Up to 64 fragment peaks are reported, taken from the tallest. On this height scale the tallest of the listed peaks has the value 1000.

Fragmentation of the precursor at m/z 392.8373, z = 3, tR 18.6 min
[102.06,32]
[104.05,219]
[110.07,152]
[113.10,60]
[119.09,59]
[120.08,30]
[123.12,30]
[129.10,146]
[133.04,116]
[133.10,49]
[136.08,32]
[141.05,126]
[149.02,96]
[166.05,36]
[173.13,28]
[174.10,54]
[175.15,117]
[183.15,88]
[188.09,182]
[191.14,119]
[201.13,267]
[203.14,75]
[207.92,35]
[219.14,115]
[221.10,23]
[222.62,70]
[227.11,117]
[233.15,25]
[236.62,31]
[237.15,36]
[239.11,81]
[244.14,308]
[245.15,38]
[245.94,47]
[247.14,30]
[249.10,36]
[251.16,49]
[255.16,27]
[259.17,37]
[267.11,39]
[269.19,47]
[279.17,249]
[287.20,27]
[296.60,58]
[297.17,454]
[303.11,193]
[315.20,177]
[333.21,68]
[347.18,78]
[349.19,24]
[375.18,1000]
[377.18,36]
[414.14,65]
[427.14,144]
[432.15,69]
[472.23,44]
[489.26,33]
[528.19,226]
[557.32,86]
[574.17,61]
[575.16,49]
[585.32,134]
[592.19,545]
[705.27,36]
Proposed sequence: SRMPIC(+57.02)EHM(+15.99)
Conf.: 0.99
Monoisotopic mass: 1175.4886 Da
Precursor error: +1.3 ppm
Cleavages seen: 7 of 8
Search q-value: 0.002
From protein: Serine protease inhibitor Kazal-type 4 (SPINK4, O60575)
Location: 32-40
Order taken from the database: S1-R2
Fragment assignments: y1 (166.05), y2 (303.11), y3 (432.15), y4 (592.19), y4^2 (296.60), y5 (705.27), b2 (244.14), b3 (375.18), b3^2 (188.09), b4 (472.23), b4^2 (236.62), b5 (585.32), y2-CH4SO (239.11), y3-H2O (414.14), y4-CH4SO (528.19), y4-H2O (574.17), b2-NH3 (227.11), a3 (347.18), a5 (557.32), internal EH-H2O (249.10), internal EH (267.11), internal C(+57.02)EH (427.14), immonium E (102.06), immonium M (104.05), immonium H (110.07), immonium C(cam) (133.04)

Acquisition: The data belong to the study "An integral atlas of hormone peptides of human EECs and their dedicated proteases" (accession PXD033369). In terms of species, the sample is from Homo sapiens. Human ileum-derived organoids with doxycycline-inducible NEUROG3 were differentiated into enteroendocrine cells to study prohormone processing. CRISPR-Cas9 knockouts of hormone-processing proteases (PCSK1, PCSK2, PCSK1/PCSK2, CPE, CPB1 and others) were compared with parental and wild-type sibling clones by peptidomics of intracellular lysates and stimulated secretomes, in technical triplicates. The sample: genotype: wild type. Digestion protocol: none (no protease). Recorded on Orbitrap Exploris 480.